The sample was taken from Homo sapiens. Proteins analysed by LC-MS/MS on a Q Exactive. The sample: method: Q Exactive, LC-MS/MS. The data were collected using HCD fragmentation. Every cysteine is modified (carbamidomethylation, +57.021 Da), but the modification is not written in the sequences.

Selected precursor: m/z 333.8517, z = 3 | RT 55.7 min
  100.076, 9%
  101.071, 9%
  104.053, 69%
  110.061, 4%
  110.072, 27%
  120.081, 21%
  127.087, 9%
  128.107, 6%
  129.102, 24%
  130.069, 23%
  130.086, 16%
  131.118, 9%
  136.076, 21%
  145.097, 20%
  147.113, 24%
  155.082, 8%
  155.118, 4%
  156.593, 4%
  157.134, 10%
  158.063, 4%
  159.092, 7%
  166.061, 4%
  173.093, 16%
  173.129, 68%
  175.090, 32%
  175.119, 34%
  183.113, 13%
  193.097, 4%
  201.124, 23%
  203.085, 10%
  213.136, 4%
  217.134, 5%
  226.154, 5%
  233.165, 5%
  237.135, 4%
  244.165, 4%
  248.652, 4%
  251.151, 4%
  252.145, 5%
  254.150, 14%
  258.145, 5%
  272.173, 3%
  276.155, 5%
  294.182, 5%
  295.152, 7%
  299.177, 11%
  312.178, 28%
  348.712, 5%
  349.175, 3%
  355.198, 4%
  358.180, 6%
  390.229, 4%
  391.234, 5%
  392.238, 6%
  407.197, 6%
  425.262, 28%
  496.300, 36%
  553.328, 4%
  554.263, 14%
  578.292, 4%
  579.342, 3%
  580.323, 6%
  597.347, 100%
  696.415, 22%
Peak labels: Imm-M (104.053), Imm-H (110.072), int(AT-CO) (145.097), int(AT-H2O) (155.082), y2(2+) (156.593), int(AT) (173.093), int(TV-CO) (173.129), a2 (175.090), y1 (175.119), int(TV-H2O) (183.113), int(TV) (201.124), b2 (203.085), y3(2+) (213.136), y4(2+) (248.652), int(LH) (251.151), y2-NH3 (295.152), y5(2+) (299.177), y2 (312.178), y6(2+) (348.712), y7-H2O(2+) (390.229), y3 (425.262), y4 (496.300), y5-H2O (579.342), y5-NH3 (580.323), y5 (597.347), y6 (696.415)
Sequence: MATVTALHR
Match confidence: 99%
PTMs: none
Elemental formula: C42H74N14O12S
Calculated mass: 998.5331 Da
Protein match: Fructose-bisphosphate aldolase B (ALDOB, P05062)
Taxon: Homo sapiens
Observed mass: 998.533 Da
Order not shown by the fragments: M1-A2